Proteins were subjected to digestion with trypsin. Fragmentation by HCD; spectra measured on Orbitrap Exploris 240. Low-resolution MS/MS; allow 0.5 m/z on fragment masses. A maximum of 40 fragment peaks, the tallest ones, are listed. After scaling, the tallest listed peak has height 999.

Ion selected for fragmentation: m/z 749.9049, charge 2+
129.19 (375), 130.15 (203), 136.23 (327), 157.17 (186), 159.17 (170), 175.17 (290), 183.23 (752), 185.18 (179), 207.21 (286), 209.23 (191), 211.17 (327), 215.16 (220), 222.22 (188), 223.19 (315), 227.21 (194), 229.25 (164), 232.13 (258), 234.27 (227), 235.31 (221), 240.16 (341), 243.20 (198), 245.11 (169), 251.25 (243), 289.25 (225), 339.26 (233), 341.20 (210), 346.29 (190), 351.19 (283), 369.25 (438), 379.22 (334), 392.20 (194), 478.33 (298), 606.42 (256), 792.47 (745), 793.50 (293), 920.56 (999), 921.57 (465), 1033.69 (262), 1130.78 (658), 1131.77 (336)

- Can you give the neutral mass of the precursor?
  Subtract 1.00728 from the m/z and multiply the result by 2: 1497.795 Da.

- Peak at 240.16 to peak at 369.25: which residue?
  Spacing 129.09 -> glutamate (E), residue mass 129.04.

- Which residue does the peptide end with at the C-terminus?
  Arginine [R].

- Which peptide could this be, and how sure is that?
  (-17.03)-QKEPIQSVQVFGR
Certainty: high
Other possibilities: none found

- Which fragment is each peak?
  y1-H2O 157.17 | y1 175.17 | y2-NH3 215.16 | b2-H2O 222.22 | b2-NH3 223.19 | y2 232.13 | b2 240.16 | a3 341.20 | b3-H2O 351.19 | b3 369.25 | y3 379.22 | y4 478.33 | y5 606.42 | y7 792.47 | y7 iso1 793.50 | y8 920.56 | y8 iso1 921.57 | y9 1033.69 | y10 1130.78 | y10 iso1 1131.77